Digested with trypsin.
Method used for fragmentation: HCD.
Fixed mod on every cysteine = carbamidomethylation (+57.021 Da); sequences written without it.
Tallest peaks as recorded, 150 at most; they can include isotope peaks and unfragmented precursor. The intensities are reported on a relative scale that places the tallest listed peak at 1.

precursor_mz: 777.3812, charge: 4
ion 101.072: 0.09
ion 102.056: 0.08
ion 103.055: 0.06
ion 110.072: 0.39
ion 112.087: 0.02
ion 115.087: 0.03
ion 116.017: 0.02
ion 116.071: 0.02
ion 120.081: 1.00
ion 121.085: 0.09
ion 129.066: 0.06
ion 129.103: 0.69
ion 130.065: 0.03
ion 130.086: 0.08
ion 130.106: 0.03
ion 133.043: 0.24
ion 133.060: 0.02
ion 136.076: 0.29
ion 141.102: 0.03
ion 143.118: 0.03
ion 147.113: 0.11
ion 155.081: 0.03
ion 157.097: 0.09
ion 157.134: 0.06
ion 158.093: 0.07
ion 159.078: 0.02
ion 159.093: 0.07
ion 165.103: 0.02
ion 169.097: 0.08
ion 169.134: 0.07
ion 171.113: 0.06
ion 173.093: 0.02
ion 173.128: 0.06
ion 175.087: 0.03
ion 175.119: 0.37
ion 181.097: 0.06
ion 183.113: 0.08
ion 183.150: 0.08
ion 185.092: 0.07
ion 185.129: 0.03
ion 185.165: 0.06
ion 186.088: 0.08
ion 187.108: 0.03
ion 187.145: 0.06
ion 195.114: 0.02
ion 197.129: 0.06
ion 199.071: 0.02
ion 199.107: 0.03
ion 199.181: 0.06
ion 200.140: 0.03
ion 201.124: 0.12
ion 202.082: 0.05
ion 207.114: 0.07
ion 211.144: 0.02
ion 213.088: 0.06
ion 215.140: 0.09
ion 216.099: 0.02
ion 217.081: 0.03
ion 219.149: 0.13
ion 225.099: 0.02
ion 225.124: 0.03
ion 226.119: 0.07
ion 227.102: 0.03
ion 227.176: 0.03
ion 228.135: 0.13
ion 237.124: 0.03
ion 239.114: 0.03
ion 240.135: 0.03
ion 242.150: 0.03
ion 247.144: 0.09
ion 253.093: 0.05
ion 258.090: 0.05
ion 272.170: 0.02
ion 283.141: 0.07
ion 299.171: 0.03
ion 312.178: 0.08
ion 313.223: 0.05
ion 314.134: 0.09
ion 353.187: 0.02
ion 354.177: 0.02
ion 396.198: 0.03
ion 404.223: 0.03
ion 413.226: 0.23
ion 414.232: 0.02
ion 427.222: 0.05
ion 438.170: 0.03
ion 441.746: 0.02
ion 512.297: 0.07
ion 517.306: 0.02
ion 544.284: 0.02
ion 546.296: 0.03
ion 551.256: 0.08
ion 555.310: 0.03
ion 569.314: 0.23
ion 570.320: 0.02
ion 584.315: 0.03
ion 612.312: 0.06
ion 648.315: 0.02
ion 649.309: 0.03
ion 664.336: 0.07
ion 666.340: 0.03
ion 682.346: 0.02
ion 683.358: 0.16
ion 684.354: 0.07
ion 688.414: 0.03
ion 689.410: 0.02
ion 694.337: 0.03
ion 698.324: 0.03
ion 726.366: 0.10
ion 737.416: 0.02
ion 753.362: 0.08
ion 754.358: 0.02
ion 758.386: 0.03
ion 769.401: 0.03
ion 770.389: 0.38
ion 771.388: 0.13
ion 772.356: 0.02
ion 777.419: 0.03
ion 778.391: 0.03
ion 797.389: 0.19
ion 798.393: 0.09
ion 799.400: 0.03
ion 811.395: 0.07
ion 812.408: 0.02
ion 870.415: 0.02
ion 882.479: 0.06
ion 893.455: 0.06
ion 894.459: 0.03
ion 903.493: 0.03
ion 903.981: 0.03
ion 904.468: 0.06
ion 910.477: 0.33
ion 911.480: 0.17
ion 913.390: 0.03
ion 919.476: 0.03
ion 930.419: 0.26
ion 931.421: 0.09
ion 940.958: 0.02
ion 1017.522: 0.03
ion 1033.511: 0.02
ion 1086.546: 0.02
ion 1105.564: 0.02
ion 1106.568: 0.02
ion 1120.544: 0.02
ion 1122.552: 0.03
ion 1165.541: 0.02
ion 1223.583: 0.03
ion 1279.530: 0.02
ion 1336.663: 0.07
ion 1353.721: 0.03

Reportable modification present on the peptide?
None to report.

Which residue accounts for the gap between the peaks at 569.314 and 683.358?
The residue matching the gap of 114.044 is asparagine (N), residue mass 114.043.

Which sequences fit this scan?
VFLDHNALPDTLKVTYDSFCSNGVTHR
Match probability: 99%

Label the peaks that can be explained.
175.119 = y1; 312.178 = y2; 413.226 = y3; 207.114 = y3^2; 512.297 = y4; 569.314 = y5; 683.358 = y6; 770.389 = y7; 930.419 = y8; 1279.530 = y11; 247.144 = b2; 612.312 = b5; 726.366 = b6; 797.389 = b7; 910.477 = b8; 1122.552 = b10; 1223.583 = b11; 1336.663 = b12; 158.093 = y1-17; 396.198 = y3-17; 666.340 = y6-17; 753.362 = y7-17; 913.390 = y8-17; 893.455 = b8-17; 219.149 = a2; 584.315 = a5; 769.401 = a7; 882.479 = a8; 129.103 = internal GV-28; 157.097 = internal GV; 157.134 = internal AL-28; 173.128 = internal VT-28; 183.113 = internal VT-18; 183.150 = internal LP-28; 185.092 = internal PD-28; 185.129 = internal AL; 186.088 = internal NA; 187.145 = internal TL-28; 197.129 = internal TL-18; 199.071 = internal DT-18; 201.124 = internal VT; 202.082 = internal SN; 211.144 = internal LP; 213.088 = internal PD; 215.140 = internal TL; 217.081 = internal DT; 225.099 = internal DH-28; 239.114 = internal TH; 253.093 = internal DH; 299.171 = internal NAL; 314.134 = internal PDT; 438.170 = internal DHNA; 555.310 = internal PDTLK; 110.072 = imm H; 112.087 = imm R-17; 120.081 = imm F; 133.043 = imm C(cam); 136.076 = imm Y; 121.085 = imm F 13C; 130.106 = internal GV-28 13C; 414.232 = y3 13C; 570.320 = y5 13C; 771.388 = y7 13C; 798.393 = b7 13C; 799.400 = b7 13C2; 894.459 = b8-17 13C; 911.480 = b8 13C; 931.421 = y8 13C

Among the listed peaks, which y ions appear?
y1, y2, y3, y4, y5, y6, y7, y8 and y11.

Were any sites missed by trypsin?
1, located after K13.

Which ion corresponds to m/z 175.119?
m/z 175.119 is labelled y1, which refers to the last residue (R), charge 1+.